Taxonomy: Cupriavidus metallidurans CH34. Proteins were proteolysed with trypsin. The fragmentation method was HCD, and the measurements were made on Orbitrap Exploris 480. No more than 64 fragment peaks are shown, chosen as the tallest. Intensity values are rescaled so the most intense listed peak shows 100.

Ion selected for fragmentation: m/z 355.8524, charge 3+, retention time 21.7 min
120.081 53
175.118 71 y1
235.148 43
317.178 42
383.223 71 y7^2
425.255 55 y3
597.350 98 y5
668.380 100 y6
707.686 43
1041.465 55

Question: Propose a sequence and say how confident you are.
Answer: ANDPATAHLR
Chance of being right: 0.99
Other contenders: -

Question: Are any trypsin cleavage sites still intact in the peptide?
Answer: Missed cleavages: none.

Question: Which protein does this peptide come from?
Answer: Phosphomethylpyrimidine synthase (thiC, Q1LS28), residues 113 to 122.

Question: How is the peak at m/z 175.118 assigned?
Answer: The signal at m/z 175.118 is annotated y1: the last residue (R), charge 1+.